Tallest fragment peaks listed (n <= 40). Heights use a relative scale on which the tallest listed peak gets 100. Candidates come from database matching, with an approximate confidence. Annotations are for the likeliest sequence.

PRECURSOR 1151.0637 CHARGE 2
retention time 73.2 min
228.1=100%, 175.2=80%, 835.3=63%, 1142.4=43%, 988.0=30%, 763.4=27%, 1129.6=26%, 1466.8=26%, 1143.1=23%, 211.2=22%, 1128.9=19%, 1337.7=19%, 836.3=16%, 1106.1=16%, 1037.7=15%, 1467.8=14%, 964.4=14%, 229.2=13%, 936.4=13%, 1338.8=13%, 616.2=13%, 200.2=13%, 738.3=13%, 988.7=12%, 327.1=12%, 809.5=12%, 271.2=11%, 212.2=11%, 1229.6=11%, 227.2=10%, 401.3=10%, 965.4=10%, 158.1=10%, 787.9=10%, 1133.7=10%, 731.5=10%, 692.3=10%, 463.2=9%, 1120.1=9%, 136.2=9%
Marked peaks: y1 175.2 | y3 401.3 | y12 1337.7 | y13 1466.8 | y17²⁺ 988.0 | y18²⁺ 1037.7 | b2 228.1 | b3 327.1 | b7 835.3 | b8 964.4 | y1-NH3 158.1 | y2-NH3 271.2 | b2-NH3 211.2 | a2 200.2 | a8 936.4 | prec-H2O²⁺ 1142.4 | Y immonium 136.2 | b7 isotope 836.3 | b8 isotope 965.4 | y12 isotope 1338.8 | y13 isotope 1467.8
Putative peptide: VQVPNC(+57.02)DEIFYAGTGNLLLR with a sodium ion in place of a proton (+21.982 Da); the site is not settled [40%]

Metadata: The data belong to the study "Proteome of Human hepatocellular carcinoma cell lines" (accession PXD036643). Sample organism: Homo sapiens. Digest: trypsin. Instrument: Q Exactive HF (fragmentation by HCD). Fragments were measured at unit resolution, so match them within 0.5 m/z.